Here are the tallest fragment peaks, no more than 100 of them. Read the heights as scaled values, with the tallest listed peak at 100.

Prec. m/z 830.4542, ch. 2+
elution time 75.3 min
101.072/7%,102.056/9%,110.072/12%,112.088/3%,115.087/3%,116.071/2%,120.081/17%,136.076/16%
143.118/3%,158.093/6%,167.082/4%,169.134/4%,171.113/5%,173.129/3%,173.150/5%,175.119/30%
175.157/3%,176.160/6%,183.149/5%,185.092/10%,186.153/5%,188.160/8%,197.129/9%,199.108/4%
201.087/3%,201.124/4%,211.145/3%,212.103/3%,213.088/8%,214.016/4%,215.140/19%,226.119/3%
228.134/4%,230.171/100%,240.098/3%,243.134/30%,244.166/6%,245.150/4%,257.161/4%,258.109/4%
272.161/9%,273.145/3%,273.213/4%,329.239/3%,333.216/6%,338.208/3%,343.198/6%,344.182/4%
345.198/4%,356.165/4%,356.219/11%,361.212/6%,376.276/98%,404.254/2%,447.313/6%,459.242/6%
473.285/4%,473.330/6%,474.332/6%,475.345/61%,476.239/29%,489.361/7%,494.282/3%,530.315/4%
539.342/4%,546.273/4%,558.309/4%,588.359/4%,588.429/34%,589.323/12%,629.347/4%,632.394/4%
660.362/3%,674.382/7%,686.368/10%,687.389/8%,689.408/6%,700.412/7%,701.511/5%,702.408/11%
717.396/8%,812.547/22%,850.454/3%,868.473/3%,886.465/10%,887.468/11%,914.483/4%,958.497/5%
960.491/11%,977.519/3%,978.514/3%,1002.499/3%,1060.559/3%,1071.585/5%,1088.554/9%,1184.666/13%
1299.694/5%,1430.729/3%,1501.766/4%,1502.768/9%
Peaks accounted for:
175.119  y1 +R
473.285  y5
700.412  y7 +QV
958.497  y9 +EE
1071.585  y10 +L
1184.666  y11 +L
1299.694  y12 +D
361.212  b1 +[+229.1629]-M
476.239  b2 +D
589.323  b3 +L
702.408  b4 +L
960.491  b6 +EE
1088.554  b7 +Q
158.093  y1-NH3
257.161  y2-NH3
333.216  a1
1060.559  a7
101.072  Q immonium
102.056  E immonium
112.088  R-NH3 immonium
230.171  tag ion
Peptide call: [+229.1629]-MDLLEEQVAGAVR (99%)
Molecular formula: C68[13C]4H123N18[15N]O23S
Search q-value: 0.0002
Species: Mus musculus
Order not shown by the fragments: A9-V12

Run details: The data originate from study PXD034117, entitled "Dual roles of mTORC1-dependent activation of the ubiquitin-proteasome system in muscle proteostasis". Source organism: Mus musculus. Proteins were subjected to digestion with trypsin. Tandem mass spectra were obtained on Q Exactive HF.